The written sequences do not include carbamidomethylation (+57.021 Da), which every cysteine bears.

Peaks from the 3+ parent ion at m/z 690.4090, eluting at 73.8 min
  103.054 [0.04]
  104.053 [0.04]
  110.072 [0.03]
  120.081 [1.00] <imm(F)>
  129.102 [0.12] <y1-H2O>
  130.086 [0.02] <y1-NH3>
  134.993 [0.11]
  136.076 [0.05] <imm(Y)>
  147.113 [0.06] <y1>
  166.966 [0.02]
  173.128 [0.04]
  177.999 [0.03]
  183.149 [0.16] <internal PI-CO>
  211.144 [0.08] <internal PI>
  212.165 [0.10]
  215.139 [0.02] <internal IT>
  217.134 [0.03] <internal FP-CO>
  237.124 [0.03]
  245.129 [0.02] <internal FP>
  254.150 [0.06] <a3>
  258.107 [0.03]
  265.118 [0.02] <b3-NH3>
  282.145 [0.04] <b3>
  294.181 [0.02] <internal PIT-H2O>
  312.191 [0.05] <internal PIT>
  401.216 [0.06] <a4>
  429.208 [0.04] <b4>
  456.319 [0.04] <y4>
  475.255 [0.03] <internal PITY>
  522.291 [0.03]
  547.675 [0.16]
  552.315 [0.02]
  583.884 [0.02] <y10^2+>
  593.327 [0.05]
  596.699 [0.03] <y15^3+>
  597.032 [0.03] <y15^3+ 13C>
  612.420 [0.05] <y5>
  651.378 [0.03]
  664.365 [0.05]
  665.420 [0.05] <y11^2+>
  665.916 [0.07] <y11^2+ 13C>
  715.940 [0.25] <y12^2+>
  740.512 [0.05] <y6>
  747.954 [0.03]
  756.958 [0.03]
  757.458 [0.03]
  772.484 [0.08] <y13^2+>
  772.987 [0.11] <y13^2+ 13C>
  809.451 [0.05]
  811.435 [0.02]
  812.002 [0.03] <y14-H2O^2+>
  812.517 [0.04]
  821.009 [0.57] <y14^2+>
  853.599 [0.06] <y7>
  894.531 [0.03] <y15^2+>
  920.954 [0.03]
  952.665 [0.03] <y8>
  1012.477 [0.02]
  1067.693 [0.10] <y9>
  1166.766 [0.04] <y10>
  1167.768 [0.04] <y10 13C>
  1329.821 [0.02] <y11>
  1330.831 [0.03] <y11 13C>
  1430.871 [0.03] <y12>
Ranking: {"(pyro)-QGIFPITYVDVIKRPLVK": "99%"}
Modified residues: cyclisation to pyroglutamate on the N-terminus
Formula: C100H161N23O24
Monoisotopic mass: 2068.2085 Da
Mass error: -1.6 ppm
Explained intensity: 78%
Protein: Sorbin and SH3 domain-containing protein 1 (SORBS1, Q9BX66)
Position in protein: 915-932
Protein's organism: Homo sapiens
Neutral mass: 2068.205 Da
Order not shown by the fragments: Q1-I3, P15-V17

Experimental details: The sample analysed here came from Homo sapiens. Sample conditions: run type: fraction series; material: ureter tissue; clinical group: healthy; extract: whole tissue protein extract, OFFGel isoelectric focusing prefractionation, tryptic digest; method: Q Exactive, 120 min reversed-phase gradient, DDA; fraction: OFFGel fraction 6. enzyme=trypsin. Fragmentation was carried out by HCD.